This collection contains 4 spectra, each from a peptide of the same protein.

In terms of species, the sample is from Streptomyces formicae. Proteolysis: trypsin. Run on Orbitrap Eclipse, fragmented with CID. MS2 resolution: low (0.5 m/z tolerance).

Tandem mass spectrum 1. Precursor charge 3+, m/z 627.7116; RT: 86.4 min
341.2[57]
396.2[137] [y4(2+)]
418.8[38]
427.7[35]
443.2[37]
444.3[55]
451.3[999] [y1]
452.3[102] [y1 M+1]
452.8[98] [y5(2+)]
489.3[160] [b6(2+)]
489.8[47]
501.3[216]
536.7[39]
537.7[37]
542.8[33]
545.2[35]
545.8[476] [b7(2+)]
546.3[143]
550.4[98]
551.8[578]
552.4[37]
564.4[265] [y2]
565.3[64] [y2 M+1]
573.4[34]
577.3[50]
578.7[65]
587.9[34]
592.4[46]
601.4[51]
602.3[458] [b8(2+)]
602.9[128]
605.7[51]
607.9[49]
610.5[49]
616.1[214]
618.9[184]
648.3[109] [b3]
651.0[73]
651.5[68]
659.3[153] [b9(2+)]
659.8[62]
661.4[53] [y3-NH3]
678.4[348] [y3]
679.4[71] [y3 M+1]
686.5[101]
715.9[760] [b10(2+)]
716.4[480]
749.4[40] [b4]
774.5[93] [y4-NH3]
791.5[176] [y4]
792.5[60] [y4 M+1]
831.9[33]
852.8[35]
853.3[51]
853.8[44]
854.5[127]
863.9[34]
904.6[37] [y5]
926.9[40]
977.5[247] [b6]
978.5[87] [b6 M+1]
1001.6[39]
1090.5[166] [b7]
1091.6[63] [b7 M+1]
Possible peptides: {"(tmtpro)-EDVTDLILNIK(tmtpro)": "99%"}

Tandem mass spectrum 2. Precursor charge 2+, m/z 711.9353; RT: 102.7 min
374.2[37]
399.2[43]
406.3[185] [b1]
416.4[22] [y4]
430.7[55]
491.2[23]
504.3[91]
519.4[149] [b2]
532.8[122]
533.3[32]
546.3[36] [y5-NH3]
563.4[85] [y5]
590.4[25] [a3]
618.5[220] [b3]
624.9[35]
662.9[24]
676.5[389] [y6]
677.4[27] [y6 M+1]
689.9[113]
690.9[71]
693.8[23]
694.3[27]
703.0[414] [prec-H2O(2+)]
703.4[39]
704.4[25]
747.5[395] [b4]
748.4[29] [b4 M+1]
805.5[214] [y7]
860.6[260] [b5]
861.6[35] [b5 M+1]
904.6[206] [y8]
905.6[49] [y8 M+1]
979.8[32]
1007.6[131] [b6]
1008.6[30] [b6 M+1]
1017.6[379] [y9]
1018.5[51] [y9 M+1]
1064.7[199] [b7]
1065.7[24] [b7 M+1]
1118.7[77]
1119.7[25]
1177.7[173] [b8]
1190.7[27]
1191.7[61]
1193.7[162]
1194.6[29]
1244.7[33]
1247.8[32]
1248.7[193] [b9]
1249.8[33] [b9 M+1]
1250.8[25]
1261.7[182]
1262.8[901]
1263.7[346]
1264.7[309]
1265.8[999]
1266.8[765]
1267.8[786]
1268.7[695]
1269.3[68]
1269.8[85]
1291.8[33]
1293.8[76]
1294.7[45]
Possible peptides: {"(tmtpro)-TLVELFGLAR": "99%"}

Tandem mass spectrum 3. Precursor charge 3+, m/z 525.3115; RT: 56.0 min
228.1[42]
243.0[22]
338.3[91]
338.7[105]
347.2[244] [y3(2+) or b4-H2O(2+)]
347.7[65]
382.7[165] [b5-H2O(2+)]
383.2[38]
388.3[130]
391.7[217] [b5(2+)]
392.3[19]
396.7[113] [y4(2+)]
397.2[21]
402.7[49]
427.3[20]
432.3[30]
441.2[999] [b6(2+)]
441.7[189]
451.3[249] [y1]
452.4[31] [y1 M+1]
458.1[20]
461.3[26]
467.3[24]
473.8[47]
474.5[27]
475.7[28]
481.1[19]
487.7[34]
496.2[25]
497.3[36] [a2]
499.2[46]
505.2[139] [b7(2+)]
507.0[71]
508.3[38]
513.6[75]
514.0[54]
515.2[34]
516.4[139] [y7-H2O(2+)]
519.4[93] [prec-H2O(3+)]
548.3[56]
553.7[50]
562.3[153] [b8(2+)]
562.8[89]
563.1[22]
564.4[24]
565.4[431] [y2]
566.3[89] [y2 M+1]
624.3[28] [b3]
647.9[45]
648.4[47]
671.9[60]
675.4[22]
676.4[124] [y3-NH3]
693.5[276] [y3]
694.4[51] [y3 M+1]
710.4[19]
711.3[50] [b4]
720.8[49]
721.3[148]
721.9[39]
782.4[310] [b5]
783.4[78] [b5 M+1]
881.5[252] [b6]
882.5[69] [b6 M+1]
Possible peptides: {"(tmtpro)-GYVSAVQNK(tmtpro)": "99%"}

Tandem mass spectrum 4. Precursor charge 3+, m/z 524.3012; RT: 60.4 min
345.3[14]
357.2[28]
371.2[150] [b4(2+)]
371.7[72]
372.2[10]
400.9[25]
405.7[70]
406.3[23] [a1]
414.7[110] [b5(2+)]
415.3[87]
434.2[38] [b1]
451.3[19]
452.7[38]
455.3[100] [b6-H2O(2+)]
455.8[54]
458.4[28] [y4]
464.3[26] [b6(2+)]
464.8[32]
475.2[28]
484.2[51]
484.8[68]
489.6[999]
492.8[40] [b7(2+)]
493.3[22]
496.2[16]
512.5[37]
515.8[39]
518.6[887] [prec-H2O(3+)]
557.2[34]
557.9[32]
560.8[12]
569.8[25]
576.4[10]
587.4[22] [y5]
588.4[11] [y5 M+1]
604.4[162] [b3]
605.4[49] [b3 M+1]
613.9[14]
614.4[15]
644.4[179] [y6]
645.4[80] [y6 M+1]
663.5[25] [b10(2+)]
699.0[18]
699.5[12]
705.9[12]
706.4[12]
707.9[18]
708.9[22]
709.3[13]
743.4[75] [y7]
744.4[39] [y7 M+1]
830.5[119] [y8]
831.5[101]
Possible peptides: {"(tmtpro)-EGIHSVGELVAR": "99%"}

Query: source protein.
DNA-directed RNA polymerase subunit alpha (rpoA, A0A291QDG2).

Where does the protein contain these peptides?
EDVTDLILNIK (71-81), GYVSAVQNK (145-153), TLVELFGLAR (214-223), EGIHSVGELVAR (267-278).

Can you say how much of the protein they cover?
12%, that is 42 of 340 residues.